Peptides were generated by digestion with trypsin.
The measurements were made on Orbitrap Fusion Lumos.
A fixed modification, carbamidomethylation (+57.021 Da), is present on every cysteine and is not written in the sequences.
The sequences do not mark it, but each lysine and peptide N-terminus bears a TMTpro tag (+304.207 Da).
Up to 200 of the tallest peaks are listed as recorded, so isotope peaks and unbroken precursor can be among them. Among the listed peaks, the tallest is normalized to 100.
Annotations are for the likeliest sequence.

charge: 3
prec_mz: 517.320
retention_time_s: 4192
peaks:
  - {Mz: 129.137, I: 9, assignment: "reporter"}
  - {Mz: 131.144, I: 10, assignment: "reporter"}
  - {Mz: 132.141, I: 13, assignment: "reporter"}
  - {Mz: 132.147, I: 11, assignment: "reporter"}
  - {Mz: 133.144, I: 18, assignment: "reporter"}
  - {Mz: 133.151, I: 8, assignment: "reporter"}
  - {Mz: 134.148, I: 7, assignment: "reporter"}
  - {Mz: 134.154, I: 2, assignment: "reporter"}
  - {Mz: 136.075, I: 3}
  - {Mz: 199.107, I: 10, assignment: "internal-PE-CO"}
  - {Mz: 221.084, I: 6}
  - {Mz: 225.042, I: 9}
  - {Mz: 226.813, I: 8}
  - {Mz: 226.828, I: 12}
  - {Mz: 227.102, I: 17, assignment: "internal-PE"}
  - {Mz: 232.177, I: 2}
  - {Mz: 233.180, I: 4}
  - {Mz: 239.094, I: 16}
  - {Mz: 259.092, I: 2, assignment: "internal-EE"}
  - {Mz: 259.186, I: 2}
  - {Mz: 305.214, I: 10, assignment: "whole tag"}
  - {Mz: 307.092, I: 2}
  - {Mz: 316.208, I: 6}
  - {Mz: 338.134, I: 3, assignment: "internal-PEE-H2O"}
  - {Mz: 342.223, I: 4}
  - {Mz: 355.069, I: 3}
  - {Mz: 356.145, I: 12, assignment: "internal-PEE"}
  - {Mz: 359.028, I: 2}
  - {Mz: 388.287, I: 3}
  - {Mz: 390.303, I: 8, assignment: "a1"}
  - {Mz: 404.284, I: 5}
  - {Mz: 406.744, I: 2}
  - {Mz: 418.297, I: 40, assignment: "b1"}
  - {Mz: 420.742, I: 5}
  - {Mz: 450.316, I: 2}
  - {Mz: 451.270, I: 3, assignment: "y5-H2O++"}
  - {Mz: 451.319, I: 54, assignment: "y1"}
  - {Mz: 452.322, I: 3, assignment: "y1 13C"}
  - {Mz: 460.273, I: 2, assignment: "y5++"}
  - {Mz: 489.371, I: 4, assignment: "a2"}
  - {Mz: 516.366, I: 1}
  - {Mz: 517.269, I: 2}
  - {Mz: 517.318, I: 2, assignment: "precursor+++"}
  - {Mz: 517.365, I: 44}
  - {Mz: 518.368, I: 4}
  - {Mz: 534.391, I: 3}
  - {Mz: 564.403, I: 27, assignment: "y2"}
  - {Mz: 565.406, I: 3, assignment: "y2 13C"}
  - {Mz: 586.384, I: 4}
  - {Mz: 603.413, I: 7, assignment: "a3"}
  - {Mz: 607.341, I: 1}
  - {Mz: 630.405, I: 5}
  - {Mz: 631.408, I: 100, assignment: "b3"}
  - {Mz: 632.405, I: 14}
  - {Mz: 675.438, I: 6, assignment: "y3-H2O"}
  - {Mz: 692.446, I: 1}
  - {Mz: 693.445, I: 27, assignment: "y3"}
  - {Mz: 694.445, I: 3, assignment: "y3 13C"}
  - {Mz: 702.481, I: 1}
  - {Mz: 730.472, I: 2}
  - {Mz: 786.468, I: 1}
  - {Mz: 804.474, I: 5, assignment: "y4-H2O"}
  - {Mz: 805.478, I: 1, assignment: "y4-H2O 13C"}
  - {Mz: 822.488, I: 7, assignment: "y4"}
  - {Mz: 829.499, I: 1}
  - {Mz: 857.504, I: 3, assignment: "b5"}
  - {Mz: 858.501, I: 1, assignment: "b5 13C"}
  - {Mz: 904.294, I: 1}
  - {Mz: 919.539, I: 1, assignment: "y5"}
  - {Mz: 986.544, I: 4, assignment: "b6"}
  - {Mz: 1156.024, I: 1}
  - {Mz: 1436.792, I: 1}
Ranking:
1. LVNPEELK - high
PTMs: only the fixed ones | Calculated monoisotopic mass: 1548.9372 Da | Precursor neutral mass: 1548.938 Da